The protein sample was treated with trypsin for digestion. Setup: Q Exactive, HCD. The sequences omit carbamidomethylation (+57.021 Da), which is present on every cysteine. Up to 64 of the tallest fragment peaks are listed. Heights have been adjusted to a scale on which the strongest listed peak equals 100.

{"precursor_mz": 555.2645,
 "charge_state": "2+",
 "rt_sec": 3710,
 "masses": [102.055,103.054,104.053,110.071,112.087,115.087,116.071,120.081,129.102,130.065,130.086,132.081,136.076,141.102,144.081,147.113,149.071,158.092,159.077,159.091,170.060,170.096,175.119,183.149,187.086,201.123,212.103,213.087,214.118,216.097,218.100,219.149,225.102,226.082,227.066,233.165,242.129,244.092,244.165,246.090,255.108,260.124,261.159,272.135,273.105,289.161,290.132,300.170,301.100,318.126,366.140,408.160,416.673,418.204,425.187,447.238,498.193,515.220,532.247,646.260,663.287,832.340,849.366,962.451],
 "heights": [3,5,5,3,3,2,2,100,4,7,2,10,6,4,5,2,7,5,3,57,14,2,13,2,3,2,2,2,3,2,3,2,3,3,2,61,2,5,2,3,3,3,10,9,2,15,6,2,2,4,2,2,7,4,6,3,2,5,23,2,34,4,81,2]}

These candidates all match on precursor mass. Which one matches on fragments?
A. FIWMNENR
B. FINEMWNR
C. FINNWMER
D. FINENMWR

Choice A (FIWMNENR).

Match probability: 0.99
Fragment annotation: 102.055 imm E, 104.053 imm M, 112.087 imm R-NH3, 120.081 imm F, 158.092 y1-NH3, 159.091 imm W, 175.119 y1, 216.097 NE-CO internal, 226.082 NE-H2O internal, 233.165 a2, 244.092 NE internal, 246.090 MN internal, 261.159 b2, 272.135 y2-NH3, 289.161 y2, 290.132 WM-CO internal, 300.170 IW internal, 318.126 WM internal, 416.673 y6-NH3++, 418.204 y3, 425.187 y6++, 447.238 b3, 515.220 y4-NH3, 532.247 y4, 646.260 y5-NH3, 663.287 y5, 832.340 y6-NH3, 849.366 y6, 962.451 y7